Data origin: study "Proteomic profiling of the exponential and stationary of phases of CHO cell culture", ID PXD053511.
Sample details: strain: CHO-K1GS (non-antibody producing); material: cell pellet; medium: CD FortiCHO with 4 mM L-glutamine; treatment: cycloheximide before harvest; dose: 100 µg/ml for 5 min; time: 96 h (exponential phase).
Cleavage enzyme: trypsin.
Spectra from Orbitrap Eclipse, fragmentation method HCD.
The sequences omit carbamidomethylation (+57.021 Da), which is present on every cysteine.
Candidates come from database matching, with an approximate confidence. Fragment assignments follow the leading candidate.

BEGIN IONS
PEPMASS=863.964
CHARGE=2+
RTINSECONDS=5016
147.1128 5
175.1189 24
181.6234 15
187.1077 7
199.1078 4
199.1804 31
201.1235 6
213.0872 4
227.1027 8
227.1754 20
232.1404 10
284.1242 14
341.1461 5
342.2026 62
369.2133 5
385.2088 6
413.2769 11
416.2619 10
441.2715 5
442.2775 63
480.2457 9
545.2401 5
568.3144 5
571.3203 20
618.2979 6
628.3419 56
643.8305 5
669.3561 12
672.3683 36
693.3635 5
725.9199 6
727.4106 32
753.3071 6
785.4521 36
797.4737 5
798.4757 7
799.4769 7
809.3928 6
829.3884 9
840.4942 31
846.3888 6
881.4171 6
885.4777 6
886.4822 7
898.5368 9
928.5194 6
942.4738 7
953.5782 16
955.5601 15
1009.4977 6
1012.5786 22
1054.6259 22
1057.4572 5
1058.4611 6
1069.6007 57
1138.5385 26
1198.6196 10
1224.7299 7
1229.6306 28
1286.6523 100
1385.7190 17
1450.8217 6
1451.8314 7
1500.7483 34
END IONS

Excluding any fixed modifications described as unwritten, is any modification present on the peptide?
The answer is no.

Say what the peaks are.
175.1189 -> y(1) +R, 232.1404 -> y(2) +G, 442.2775 -> y(4) +PL, 571.3203 -> y(5) +E, 672.3683 -> y(6) +T, 785.4521 -> y(7) +L, 898.5368 -> y(8) +L, 955.5601 -> y(9) +G, 1012.5786 -> y(10) +G, 1069.6007 -> y(11) +G, 1229.6306 -> y(12) +C, 1286.6523 -> y(13) +G, 643.8305 -> y(13)^2, 1385.7190 -> y(14) +V, 693.3635 -> y(14)^2, 1500.7483 -> y(15) +D, 227.1754 -> b(2) +II, 342.2026 -> b(3) +D, 441.2715 -> b(4) +V, 829.3884 -> b(9), 942.4738 -> b(10) +L, 199.1804 -> a(2), 413.2769 -> a(4), 199.1078 -> int(EP-CO), 227.1027 -> int(EP), 385.2088 -> int(IDVG)

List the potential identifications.
IIDVGCGGGLLTEPLGR (0.99)

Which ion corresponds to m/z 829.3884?
m/z 829.3884 is assigned as b(9), that is, the first 9 residues (IIDVGCGGG), charge 1+.